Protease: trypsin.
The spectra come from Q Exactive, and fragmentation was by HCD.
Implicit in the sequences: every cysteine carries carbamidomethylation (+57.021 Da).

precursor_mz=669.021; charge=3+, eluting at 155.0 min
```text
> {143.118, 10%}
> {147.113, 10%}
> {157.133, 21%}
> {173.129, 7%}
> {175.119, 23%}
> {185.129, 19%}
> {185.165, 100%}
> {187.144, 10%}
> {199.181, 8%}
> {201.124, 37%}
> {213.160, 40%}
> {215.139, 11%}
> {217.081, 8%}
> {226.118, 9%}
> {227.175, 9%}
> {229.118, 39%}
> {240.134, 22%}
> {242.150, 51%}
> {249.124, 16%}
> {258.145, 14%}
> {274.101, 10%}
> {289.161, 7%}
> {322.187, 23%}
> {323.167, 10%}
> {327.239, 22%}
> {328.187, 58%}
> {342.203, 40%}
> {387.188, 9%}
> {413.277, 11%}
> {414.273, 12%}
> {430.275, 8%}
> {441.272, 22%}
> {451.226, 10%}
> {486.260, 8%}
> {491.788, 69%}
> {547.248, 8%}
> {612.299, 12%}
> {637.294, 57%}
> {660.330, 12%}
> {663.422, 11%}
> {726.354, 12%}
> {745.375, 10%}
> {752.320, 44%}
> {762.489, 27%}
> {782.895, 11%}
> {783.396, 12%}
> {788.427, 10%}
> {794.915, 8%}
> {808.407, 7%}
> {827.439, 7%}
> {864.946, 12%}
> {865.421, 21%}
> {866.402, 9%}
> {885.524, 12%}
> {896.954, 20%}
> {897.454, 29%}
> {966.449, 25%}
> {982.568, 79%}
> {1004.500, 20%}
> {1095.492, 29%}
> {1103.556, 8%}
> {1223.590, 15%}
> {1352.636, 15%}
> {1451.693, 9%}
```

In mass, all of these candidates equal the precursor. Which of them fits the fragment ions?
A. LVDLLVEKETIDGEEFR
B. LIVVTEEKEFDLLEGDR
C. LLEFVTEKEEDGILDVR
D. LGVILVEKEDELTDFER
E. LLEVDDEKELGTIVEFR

A, sequence LVDLLVEKETIDGEEFR.

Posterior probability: 0.99
Peak identities: 175.12 = y1+ | 185.17 = a2+ | 187.14 = int(TI-CO) | 199.18 = int(LL-CO) | 201.12 = int(DL-CO) | 213.16 = b2+ | 215.14 = int(TI) | 226.12 = y3++ | 227.18 = int(LL) | 229.12 = int(DL) | 240.13 = int(EK-H2O) | 258.15 = int(EK) | 322.19 = y2+ | 328.19 = b3+ | 342.20 = int(DLL) | 387.19 = int(EKE) | 413.28 = a4+ | 441.27 = b4+ | 451.23 = y3+ | 486.26 = int(VEKE) | 612.30 = y10++ | 637.29 = y5+ | 726.35 = y12++ | 752.32 = y6+ | 782.90 = y13++ | 783.40 = y13++ M+1 | 896.95 = y15++ | 897.45 = y15++ M+1 | 966.45 = y8+ | 1095.49 = y9+ | 1223.59 = y10+ | 1352.64 = y11+ | 1451.69 = y12+